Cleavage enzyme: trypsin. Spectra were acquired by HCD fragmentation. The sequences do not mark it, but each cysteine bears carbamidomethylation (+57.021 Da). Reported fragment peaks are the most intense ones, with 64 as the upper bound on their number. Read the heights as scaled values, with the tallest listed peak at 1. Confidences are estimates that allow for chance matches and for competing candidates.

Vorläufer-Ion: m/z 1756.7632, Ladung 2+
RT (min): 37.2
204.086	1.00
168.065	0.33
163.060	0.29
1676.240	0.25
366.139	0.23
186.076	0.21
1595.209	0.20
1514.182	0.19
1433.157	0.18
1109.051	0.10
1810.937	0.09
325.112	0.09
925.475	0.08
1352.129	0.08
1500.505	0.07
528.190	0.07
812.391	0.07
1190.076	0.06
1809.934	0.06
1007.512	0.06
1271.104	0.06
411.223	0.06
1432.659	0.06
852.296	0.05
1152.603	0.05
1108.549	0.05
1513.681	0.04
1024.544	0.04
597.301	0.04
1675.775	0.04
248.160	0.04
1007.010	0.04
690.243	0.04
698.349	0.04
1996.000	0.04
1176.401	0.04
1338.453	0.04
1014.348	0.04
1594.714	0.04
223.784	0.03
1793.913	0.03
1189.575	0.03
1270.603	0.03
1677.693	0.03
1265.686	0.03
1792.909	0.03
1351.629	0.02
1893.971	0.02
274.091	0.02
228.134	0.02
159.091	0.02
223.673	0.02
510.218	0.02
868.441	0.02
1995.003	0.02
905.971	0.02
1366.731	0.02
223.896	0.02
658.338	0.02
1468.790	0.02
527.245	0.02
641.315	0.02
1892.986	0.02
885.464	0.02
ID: LN[Glycan:HexNAc2Hex8]DTTLQVLNTWYTK (prob. 0.90)
Mods: an N-glycan of composition HexNAc2Hex8 on N2 | Molecular formula: C146H234N22O76 | Precursor error: -0.1 ppm | Explained intensity: 61% | Cleavages seen: 11 of 14 | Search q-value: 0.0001
Assigned peaks: y(2) +TK (248.16) | y(3) +Y (411.22) | y(4) +W (597.30) | y(5) +T (698.35) | y(6) +N (812.39) | y(7) +L (925.48) | y(8) +V (1024.54) | y(9) +Q (1152.60) | y(10) +L (1265.69) | y(11) +T (1366.73) | b(2) +LN (228.13) | b(6) (658.34) | b(8) +QV (885.46) | y(8)-NH3 (1007.51) | b(5)-H2O (527.25) | b(6)-NH3 (641.32) | b(8)-NH3 (868.44) | HexNAc-2H2O (168.07) | HexNAc-H2O (186.08) | HexNAc (204.09) | HexHexNAc (366.14) | Hex2HexNAc (528.19) | Y1++ (1007.01) | Y2++ (1108.55) | Y3++ (1189.58) | Y4++ (1270.60) | Y5++ (1351.63) | Y0 (1809.93) | Imm-W (159.09) | Y2++ M+1 (1109.05) | Y3++ M+1 (1190.08) | Y4++ M+1 (1271.10) | Y5++ M+1 (1352.13) | Y0 M+1 (1810.94)